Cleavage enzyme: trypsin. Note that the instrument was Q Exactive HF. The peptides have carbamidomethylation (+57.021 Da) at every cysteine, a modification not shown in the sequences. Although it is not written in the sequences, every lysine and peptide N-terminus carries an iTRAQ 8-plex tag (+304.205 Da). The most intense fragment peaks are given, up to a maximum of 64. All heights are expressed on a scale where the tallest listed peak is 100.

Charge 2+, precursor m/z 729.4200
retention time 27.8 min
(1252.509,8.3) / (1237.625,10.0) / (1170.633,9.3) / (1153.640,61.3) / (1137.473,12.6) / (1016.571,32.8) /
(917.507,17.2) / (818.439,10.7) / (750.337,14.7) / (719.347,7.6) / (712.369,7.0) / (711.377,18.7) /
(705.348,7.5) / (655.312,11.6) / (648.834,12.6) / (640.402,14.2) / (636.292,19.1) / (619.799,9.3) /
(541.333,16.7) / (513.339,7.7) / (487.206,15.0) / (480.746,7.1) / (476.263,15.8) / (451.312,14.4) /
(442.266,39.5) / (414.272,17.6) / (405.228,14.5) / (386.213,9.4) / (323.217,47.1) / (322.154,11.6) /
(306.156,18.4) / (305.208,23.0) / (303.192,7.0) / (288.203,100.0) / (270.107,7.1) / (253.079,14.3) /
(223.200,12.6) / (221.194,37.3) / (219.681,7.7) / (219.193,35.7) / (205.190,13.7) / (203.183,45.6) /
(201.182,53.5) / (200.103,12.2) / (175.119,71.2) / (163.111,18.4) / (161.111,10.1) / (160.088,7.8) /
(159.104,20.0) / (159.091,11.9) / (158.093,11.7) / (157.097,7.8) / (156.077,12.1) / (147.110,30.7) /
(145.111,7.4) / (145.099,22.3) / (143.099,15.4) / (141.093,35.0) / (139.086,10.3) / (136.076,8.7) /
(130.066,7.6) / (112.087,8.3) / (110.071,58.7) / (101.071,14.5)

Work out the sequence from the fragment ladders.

The precursor's neutral mass is 1456.825 Da, given m/z 729.4200 and charge 2+.

y series, C-terminal end first, starting from the mass of water plus a proton (19.018):
y1 175.119: +156.101 = R
y2 288.203: +113.084 = L/I
y? 705.348: +417.145 = a stretch of undetermined residues
y? 818.439: +113.091 = L/I
y? 917.507: +99.068 = V
y? 1016.571: +99.064 = V
Remainder from the last y ion to MH+: 441.26 = H with the terminal +304.21

Here is the b series, read from the N-terminus and starting from a proton (1.007):
b1 442.266: +441.259 = H with the terminal +304.21
b2 541.333: +99.067 = V
b3 640.402: +99.069 = V
b? 1170.633: +530.231 = a stretch of undetermined residues
Step from the final b ion to the whole peptide (MH+ - H2O): 269.19 = possibly L/I + R (order not shown)

So far the sequence reads HVVL(417.145 Da)LR, with masses in place of the unread parts. L = Leu or Ile.

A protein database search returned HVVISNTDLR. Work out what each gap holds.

SNTD weighs 417.150, for the gap of 417.145.
Whole peptide: calculated 1456.830 Da, measured 1456.825.

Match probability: 99%
What each peak is:
ion	m/z
y2	288.203
y1	175.119
H immonium	110.071
b1	442.266
y9	1016.571
a1	414.272
y8	917.507
b2	541.333
b3	640.402
y1-NH3	158.093
y7	818.439
b8	1170.633
R-NH3 immonium	112.087
a2	513.339
y6	705.348